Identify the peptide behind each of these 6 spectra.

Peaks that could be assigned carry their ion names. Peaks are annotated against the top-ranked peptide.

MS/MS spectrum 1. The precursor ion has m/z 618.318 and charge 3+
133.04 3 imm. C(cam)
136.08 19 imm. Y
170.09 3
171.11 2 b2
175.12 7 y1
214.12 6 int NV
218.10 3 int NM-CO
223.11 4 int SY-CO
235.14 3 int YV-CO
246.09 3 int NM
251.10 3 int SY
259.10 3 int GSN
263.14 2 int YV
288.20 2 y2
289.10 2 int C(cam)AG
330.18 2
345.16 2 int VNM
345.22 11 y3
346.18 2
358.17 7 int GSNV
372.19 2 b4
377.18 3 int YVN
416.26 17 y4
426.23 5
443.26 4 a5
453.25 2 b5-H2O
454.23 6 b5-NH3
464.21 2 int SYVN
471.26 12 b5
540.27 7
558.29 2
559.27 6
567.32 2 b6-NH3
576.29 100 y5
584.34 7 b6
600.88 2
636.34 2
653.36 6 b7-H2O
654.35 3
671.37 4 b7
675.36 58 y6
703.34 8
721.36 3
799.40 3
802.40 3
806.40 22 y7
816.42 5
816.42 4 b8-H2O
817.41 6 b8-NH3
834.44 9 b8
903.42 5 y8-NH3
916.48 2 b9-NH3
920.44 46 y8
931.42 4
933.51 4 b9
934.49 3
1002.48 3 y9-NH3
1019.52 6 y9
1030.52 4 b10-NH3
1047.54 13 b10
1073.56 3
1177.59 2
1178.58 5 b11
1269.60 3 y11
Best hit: IGSNVLSYVNMVC(cam)AGLR
Estimated confidence: secure
Not ruled out: none in contention
Elemental formula: C79H133N23O24S2
Intensity explained: 87%
Bond coverage: 14 of 16

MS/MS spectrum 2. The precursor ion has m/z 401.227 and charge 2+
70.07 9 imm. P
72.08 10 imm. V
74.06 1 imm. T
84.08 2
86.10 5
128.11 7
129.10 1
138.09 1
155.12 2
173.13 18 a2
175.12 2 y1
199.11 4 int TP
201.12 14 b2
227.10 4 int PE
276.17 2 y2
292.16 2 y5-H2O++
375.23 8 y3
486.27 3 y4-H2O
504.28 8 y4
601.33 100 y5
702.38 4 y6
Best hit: VTPEVTR
Estimated confidence: secure
Not ruled out: none in contention
Elemental formula: C34H60N10O12
Intensity explained: 92%
Bond coverage: 6 of 6

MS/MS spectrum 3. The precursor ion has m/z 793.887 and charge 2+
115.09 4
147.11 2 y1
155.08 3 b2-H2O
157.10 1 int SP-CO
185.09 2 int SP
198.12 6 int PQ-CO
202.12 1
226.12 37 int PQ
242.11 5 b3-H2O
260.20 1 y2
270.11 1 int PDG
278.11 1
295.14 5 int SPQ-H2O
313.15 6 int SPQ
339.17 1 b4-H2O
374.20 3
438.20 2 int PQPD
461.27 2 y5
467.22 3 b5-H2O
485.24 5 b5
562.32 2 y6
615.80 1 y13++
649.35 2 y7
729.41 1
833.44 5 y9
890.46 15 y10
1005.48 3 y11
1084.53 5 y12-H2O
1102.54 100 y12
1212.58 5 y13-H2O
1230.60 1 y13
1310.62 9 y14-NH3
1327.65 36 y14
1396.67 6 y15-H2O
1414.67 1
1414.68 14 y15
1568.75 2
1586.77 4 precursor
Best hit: ATSPQPDGPSSTGGSLK
Estimated confidence: secure
Not ruled out: none in contention
Elemental formula: C65H107N19O27
Intensity explained: 96%
Bond coverage: 12 of 16

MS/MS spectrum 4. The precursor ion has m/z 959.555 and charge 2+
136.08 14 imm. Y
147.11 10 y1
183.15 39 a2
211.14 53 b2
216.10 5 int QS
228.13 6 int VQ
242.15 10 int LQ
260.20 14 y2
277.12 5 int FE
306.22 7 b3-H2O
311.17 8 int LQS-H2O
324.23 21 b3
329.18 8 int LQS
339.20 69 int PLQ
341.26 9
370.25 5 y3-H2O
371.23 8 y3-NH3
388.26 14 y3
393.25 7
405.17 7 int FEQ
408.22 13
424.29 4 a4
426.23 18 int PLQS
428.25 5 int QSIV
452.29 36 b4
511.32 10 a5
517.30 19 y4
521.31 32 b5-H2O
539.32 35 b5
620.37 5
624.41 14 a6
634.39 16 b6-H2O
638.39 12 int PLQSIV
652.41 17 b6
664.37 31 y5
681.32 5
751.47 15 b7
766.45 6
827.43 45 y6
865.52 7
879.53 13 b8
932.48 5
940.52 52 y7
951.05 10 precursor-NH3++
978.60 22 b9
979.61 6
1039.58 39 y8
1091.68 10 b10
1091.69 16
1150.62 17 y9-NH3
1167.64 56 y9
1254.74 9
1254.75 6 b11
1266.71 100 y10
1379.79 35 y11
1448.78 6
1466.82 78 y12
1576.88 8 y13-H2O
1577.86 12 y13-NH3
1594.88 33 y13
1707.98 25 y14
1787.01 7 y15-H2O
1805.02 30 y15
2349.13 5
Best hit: LPLQSIVQVLYFEQLK
Estimated confidence: secure
Not ruled out: none in contention
Elemental formula: C92H148N20O24
Intensity explained: 92%
Bond coverage: 15 of 15

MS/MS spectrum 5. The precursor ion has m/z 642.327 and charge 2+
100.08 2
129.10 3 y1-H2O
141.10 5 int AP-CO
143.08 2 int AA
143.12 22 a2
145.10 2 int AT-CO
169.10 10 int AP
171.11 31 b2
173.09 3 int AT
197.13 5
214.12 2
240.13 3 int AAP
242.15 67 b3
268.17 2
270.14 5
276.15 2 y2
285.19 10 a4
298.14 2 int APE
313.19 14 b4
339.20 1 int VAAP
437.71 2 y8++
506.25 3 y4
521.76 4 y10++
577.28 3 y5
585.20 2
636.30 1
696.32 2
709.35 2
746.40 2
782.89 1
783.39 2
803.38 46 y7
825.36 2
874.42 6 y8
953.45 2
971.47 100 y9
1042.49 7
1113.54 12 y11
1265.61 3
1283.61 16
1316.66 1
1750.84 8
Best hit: AVAAPAPEATEEK
Estimated confidence: secure
Not ruled out: none in contention
Elemental formula: C55H90N14O21
Intensity explained: 84%
Bond coverage: 8 of 12

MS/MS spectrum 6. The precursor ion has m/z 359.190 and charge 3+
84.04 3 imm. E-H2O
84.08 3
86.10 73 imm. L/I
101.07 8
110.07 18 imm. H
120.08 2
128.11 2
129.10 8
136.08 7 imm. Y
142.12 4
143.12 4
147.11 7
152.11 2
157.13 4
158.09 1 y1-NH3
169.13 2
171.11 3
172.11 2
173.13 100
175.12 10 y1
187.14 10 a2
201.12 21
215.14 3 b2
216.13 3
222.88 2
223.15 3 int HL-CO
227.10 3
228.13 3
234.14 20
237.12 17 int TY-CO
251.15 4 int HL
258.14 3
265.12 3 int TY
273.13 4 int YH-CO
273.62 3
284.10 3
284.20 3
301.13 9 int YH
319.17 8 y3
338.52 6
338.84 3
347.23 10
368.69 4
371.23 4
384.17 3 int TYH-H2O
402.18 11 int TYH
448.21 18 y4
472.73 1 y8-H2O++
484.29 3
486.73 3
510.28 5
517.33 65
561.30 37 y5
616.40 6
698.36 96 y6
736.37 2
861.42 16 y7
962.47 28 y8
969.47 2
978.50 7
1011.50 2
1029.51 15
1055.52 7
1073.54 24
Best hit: LTYHLEGSR
Estimated confidence: secure
Not ruled out: none in contention
Elemental formula: C47H74N14O15
Intensity explained: 50%
Bond coverage: 7 of 8

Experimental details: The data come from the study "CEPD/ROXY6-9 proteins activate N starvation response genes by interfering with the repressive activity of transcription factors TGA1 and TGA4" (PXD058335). Sample species: Arabidopsis thaliana. Enzymatic digestion was performed using trypsin. The data come from Q Exactive HF. These are deconvoluted peaks, so an ion of higher charge, the precursor included, can appear at its 1+ m/z.